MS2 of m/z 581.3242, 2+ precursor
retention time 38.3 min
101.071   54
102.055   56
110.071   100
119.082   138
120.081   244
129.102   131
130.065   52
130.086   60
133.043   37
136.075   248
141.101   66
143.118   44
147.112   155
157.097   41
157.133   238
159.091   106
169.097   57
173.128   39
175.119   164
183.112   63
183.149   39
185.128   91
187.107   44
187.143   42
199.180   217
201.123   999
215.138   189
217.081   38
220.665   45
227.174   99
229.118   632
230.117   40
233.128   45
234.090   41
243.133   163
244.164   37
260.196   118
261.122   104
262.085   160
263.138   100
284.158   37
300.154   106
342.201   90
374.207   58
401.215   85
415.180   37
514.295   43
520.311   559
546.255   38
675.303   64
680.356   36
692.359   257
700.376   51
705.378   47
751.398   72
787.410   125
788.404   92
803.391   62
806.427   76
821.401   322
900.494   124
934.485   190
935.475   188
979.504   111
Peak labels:
120.081: imm(F)
199.180: a2
935.475: y7
175.119: y1
110.071: imm(H)
227.174: b2
806.427: y6
751.398: b6
102.055: imm(E)
705.378: y5
What it could be:
1. ILETFFVHR [0.90]
Elemental formula: C56H84N14O13; Calculated mass: 1160.6342 Da; Mass error: -0.3 ppm; Bond coverage: 5 of 8; Stretches of unproven order: V7-H8

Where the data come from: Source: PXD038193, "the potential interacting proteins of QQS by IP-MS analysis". In terms of species, the sample is from Arabidopsis thaliana. Experimental condition: material: anthers; time: flower stage 12-15; genotype: wild type; extract: anti-FLAG immunoprecipitation. The protease used was trypsin. The spectra come from LTQ, and fragmentation was by HCD.